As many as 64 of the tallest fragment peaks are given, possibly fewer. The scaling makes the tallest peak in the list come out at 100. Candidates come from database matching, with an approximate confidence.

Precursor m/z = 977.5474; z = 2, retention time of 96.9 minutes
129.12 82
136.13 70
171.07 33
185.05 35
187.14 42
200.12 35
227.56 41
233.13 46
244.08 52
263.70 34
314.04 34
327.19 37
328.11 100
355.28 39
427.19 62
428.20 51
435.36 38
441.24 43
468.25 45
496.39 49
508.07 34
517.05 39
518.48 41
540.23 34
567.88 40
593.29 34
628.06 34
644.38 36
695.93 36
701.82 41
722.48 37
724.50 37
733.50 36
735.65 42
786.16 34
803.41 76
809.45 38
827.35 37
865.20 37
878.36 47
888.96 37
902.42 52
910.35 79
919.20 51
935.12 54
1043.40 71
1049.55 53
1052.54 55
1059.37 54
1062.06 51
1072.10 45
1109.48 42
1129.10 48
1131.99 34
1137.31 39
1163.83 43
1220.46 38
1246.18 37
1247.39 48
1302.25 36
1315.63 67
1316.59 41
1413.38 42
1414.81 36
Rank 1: VDLVIVGAEGVVESGGVINK
Certainty: fairly high, 90%
Modified residues: none
Chemical formula: C86H148N22O29
Monoisotopic mass: 1953.0783 Da
Share of listed intensity explained: 19%
Bond coverage: 6 of 19
Residues the ladder does not order: V1-L3, G7-V11, E13-K20
Marked peaks:
129.12 82 ?
136.13 70 ?
171.07 33 ?
185.05 35 ?
187.14 42 a(2)
200.12 35 ?
227.56 41 ?
233.13 46 ?
244.08 52 ?
263.70 34 ?
314.04 34 ?
327.19 37 ?
328.11 100 b(3)
355.28 39 ?
427.19 62 b(4)
428.20 51 ?
435.36 38 ?
441.24 43 ?
468.25 45 ?
496.39 49 ?
508.07 34 ?
517.05 39 ?
518.48 41 ?
540.23 34 b(5)
567.88 40 ?
593.29 34 ?
628.06 34 ?
644.38 36 ?
695.93 36 ?
701.82 41 ?
722.48 37 ?
724.50 37 ?
733.50 36 ?
735.65 42 ?
786.16 34 ?
803.41 76 y(8)
809.45 38 ?
827.35 37 ?
865.20 37 ?
878.36 47 ?
888.96 37 ?
902.42 52 y(9)
910.35 79 ?
919.20 51 ?
935.12 54 ?
1043.40 71 ?
1049.55 53 ?
1052.54 55 b(11)
1059.37 54 ?
1062.06 51 ?
1072.10 45 ?
1109.48 42 ?
1129.10 48 ?
1131.99 34 ?
1137.31 39 ?
1163.83 43 ?
1220.46 38 ?
1246.18 37 ?
1247.39 48 ?
1302.25 36 ?
1315.63 67 y(14)
1316.59 41 y(14) iso1
1413.38 42 ?
1414.81 36 y(15)

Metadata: The sample was sourced from Xenopus laevis. Conditions of this sample: material: egg extract; extract: biotinylated H3.3 N-terminal tail peptide pull-down, streptavidin beads. Peptides were produced with trypsin as the protease. Acquisition: HCD on Orbitrap Fusion. MS2 resolution: low (0.5 m/z tolerance).